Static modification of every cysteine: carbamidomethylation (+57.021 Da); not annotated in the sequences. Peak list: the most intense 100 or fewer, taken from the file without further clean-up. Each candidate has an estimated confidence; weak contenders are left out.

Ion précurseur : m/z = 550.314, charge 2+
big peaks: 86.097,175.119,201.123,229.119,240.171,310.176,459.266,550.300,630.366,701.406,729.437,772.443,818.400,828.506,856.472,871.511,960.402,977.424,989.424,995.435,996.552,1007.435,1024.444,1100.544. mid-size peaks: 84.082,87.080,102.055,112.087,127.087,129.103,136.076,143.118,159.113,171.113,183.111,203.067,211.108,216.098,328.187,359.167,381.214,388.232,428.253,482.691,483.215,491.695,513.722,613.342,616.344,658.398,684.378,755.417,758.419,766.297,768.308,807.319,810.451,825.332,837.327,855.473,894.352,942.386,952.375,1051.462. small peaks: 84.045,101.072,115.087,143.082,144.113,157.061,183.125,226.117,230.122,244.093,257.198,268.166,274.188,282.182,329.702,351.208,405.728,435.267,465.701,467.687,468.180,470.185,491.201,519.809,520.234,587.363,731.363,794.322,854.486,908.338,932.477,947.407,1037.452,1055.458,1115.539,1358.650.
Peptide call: EVVAAK[+43.0058]ANVR
Assignment confidence: probable
PTMs: carbamylation on K6
Elemental formula: C46H82N16O15
Intensity explained: 35%
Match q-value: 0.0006
Protein match: Bifunctional purine biosynthesis protein PurH (purH, Q9HUV9)
Location: 359-368
Protein's organism: Pseudomonas aeruginosa
Precursor neutral mass: 1098.613 Da
Identified fragments: 772.443 -> y7 | 201.123 -> a2 | 229.119 -> b2 | 701.406 -> y6 | 871.511 -> y8 | 459.266 -> y4 | 630.366 -> y5 | 175.119 -> y1 | 310.176 -> b3-18 | 684.378 -> y6-17 | 755.417 -> y7-17 | 112.087 -> Imm-R-17 | 381.214 -> b4-18 | 211.108 -> b2-18 | 613.342 -> y5-17 | 102.055 -> a1 | 328.187 -> b3 | 388.232 -> y3 | 274.188 -> y2 | 84.045 -> Imm-E-18 | 230.122 -> b2+i | 854.486 -> y8-17 | 351.208 -> y6(2+)

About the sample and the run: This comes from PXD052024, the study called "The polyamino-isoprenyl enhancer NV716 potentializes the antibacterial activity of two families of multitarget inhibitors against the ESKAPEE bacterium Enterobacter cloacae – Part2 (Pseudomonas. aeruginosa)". Taxon: Pseudomonas aeruginosa BWHPSA046. Experimental condition: strain: PAO1; material: total cell lysate; extract: streptavidin enrichment of desthiobiotin-clicked proteins. Digested with trypsin. Run on Q Exactive Plus. The peak lists were processed by MaxQuant, which moves fragments of known charge to their 1+ m/z.